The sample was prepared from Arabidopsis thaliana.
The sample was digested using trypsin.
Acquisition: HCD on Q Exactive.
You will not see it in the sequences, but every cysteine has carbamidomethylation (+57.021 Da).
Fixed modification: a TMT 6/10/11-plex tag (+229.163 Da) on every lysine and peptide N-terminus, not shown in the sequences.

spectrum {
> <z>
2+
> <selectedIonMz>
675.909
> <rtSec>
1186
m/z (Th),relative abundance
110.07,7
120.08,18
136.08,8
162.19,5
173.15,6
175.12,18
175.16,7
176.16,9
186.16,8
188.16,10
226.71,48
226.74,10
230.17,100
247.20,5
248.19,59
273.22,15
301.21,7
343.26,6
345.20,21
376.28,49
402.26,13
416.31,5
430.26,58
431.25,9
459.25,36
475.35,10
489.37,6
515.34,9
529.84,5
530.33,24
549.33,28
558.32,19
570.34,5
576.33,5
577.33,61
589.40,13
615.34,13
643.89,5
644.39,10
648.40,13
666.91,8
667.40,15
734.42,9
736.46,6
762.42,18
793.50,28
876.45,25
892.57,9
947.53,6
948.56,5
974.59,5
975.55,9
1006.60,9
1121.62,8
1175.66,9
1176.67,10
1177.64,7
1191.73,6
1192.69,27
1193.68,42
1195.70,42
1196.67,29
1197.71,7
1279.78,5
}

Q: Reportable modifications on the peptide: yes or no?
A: Modifications to report: none.

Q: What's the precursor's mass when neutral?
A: Applying (m/z − 1.00728) × 2 yields 1349.803 Da.

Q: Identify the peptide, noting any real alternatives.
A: DNVGFNVK
Conf.: very high
Other possibilities: none

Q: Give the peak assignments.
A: imm. F 120.08, whole tag 230.17, b1 345.20, y1 376.28, a2 431.25, b2 459.25, y2 475.35, a3 530.33, b3 558.32, y3 589.40, b4 615.34, prec-H2O(2+) 666.91, prec-NH3(2+) 667.40, a5 734.42, y4 736.46, b5 762.42, y5 793.50, b6 876.45, y6 892.57, y7 1006.60

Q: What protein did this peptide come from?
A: Elongation factor 1-alpha 1 (A1, P0DH99), residues 294 to 301 (other genes whose proteins hold it: 3).